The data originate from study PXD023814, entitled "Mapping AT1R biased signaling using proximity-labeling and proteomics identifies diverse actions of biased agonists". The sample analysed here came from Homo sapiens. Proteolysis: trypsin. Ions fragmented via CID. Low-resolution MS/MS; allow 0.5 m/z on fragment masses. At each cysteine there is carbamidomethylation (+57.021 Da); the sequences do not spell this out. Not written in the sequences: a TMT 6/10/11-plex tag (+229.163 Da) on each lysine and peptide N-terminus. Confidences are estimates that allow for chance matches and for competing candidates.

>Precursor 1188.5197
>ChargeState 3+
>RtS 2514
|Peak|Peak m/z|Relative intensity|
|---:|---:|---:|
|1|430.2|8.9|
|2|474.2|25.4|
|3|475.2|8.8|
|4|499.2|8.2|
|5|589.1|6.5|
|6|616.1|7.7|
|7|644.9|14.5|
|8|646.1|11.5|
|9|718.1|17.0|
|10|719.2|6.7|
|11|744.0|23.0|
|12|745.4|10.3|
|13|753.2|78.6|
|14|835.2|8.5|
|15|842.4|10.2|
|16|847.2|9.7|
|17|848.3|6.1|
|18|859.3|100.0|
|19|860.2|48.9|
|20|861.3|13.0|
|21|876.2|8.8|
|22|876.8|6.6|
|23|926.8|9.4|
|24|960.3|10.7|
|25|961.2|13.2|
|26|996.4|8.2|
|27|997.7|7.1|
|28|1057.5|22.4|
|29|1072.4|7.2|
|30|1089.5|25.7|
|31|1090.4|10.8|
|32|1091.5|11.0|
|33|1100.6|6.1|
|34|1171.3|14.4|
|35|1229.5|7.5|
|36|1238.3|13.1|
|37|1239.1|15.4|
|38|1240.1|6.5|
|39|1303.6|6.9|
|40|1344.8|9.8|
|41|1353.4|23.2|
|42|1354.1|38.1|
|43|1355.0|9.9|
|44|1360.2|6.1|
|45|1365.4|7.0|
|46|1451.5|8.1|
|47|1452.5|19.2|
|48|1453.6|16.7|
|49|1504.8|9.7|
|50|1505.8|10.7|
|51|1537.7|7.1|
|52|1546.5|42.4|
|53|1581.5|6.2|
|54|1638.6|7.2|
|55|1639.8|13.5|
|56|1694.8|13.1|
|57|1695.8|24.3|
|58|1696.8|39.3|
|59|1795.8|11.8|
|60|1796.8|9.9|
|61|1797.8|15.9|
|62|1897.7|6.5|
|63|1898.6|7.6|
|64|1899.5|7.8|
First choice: RTEQDHYETDYTTGGESCDELEEDWIR
Confidence: 99%
Error: +2.9 ppm; Bonds covered: 16 of 26; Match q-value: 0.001; Protein match: Occludin (OCLN, Q16625); Observed mass: 3562.537 Da; Stretches of unproven order: R1-E3, Q4-D5, Y7-E8, T9-D10, Y11-T12, G14-E16, C18-D19, I26-R27
Identified fragments: 430.2 -> b5++ | 474.2 -> y3 | 475.2 -> y3 iso1 | 499.2 -> b6++ | 589.1 -> y4 | 616.1 -> b3 | 644.9 -> b8++ | 718.1 -> y5 | 719.2 -> y5 iso1 | 753.2 -> b10++ | 842.4 -> b5-NH3 | 847.2 -> y6 | 848.3 -> y6 iso1 | 859.3 -> b5 | 860.2 -> b5 iso1 | 960.3 -> y7 | 996.4 -> b6 | 1072.4 -> y8-NH3 | 1089.5 -> y8 | 1090.4 -> y8 iso1 | 1091.5 -> b17-H2O++ | 1100.6 -> b17++ | 1238.3 -> b19++ | 1353.4 -> y22++ | 1451.5 -> y11 | 1504.8 -> b10 | 1505.8 -> b10 iso1 | 1638.6 -> b25++ | 1639.8 -> a11 | 1694.8 -> y14 | 1795.8 -> y15 | 1796.8 -> y15 iso1